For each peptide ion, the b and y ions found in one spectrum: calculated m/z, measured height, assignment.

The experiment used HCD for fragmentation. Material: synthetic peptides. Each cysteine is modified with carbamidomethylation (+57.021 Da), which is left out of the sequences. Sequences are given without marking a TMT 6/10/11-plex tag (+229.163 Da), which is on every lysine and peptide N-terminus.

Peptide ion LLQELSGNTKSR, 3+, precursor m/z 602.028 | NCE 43
1461.822 <2> (y11)
1348.738 <3> (y10)
1220.680 <10> (y9)
1185.668 <2> (b9)
1091.637 <10> (y8)
1084.620 <3> (b8)
978.553 <20> (y7)
970.577 <2> (b7)
913.556 <4> (b6)
891.521 <10> (y6)
834.500 <2> (y5)
826.524 <11> (b5)
815.482 <12> (b11^2+)
771.966 <2> (b10^2+)
731.415 <25> (y11^2+)
720.457 <4> (y4)
713.440 <63> (b4)
674.873 <15> (y10^2+)
619.409 <3> (y3)
610.843 <7> (y9^2+)
584.397 <54> (b3)
546.322 <29> (y8^2+)
489.780 <9> (y7^2+)
456.338 <69> (b2)
446.264 <8> (y6^2+)
417.753 <5> (y5^2+)
360.732 <6> (y4^2+)
343.254 <100> (b1)
310.208 <6> (y3^2+)
262.151 <11> (y2)
175.119 <39> (y1)

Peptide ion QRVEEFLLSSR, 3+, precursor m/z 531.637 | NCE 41
1131.636 <10> (b7)
1079.573 <14> (y9)
1018.552 <16> (b6)
980.505 <14> (y8)
871.484 <11> (b5)
851.462 <23> (y7)
722.420 <33> (y6)
709.896 <12> (b10^2+)
666.380 <6> (b9^2+)
622.864 <11> (b8^2+)
618.341 <5> (y10^2+)
575.351 <34> (y5)
566.322 <51> (b7^2+)
509.780 <47> (b6^2+)
462.267 <48> (y4)
436.245 <50> (b5^2+)
371.724 <23> (b4^2+)
358.229 <22> (b1)
349.183 <24> (y3)
262.151 <9> (y2)
257.669 <21> (b2^2+)
175.119 <100> (y1)
120.081 <71> (imm. F)

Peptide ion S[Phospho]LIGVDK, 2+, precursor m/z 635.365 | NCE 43
873.561 <6> (y6)
760.477 <14> (y5)
680.358 <1> (b4)
647.393 <44> (y4)
623.337 <2> (b3)
590.371 <10> (y3)
491.303 <26> (y2)
397.169 <22> (b1)
376.276 <100> (y1)

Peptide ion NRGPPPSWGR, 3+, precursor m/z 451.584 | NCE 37
935.526 <5> (b7)
853.432 <23> (y8)
796.410 <24> (y7)
699.357 <67> (y6)
602.305 <100> (y5)
589.817 <14> (b9^2+)
561.306 <10> (b8^2+)
557.336 <4> (b3)
505.252 <24> (y4)
500.314 <4> (b2)
468.267 <29> (b7^2+)
424.751 <9> (b6^2+)
418.220 <9> (y3)
398.709 <5> (y7^2+)
376.224 <27> (b5^2+)
350.182 <11> (y6^2+)
344.213 <11> (b1)
327.698 <23> (b4^2+)
301.656 <3> (y5^2+)
279.172 <24> (b3^2+)
250.661 <42> (b2^2+)
232.140 <5> (y2)
175.119 <39> (y1)

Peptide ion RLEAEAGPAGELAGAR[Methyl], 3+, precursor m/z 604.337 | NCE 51
956.536 <18> (b7)
912.490 <4> (y10)
899.515 <7> (b6)
828.478 <24> (b5)
758.416 <19> (y8)
699.435 <11> (b4)
687.378 <26> (y7)
630.357 <7> (y6)
628.398 <23> (b3)
591.327 <5> (b10^2+)
562.817 <8> (b9^2+)
527.298 <12> (b8^2+)
501.314 <30> (y5)
499.355 <6> (b2)
478.772 <29> (b7^2+)
450.261 <14> (b6^2+)
414.742 <55> (b5^2+)
388.230 <35> (y4)
386.271 <28> (b1)
350.221 <13> (b4^2+)
317.193 <19> (y3)
314.703 <59> (b3^2+)
260.172 <4> (y2)
250.181 <4> (b2^2+)
193.639 <29> (b1^2+)
189.135 <100> (y1)

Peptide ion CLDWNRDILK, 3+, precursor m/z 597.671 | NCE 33
918.434 <3> (b5)
804.391 <3> (b4)
708.369 <2> (b9^2+)
701.406 <3> (y9^2+)
651.827 <2> (b8^2+)
644.864 <1> (y8^2+)
618.312 <67> (b3)
602.444 <12> (y3)
595.285 <12> (b7^2+)
587.351 <100> (y7^2+)
537.771 <5> (b6^2+)
503.285 <4> (b2)
494.311 <1> (y6^2+)
489.360 <19> (y2)
437.290 <2> (y5^2+)
390.201 <6> (b1)
376.276 <18> (y1)

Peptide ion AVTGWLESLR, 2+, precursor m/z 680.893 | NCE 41
1073.583 <8> (b8)
1060.579 <19> (y9)
986.551 <19> (b7)
961.510 <25> (y8)
860.462 <16> (y7)
857.508 <27> (b6)
803.441 <6> (y6)
744.424 <76> (b5)
617.362 <9> (y5)
558.345 <70> (b4)
504.278 <7> (y4)
501.323 <23> (b3)
400.276 <37> (b2)
375.235 <48> (y3)
301.207 <79> (b1)
288.203 <12> (y2)
175.119 <100> (y1)

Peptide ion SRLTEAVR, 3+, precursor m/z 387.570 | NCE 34
887.515 <4> (b6)
816.478 <4> (b5)
688.399 <11> (y6)
575.315 <34> (y5)
493.795 <21> (b7^2+)
474.267 <48> (y4)
444.261 <53> (b6^2+)
422.754 <5> (y7^2+)
408.742 <41> (b5^2+)
345.224 <64> (y3)
344.221 <3> (b4^2+)
317.202 <7> (b1)
293.697 <2> (b3^2+)
274.187 <13> (y2)
237.155 <37> (b2^2+)
175.119 <100> (y1)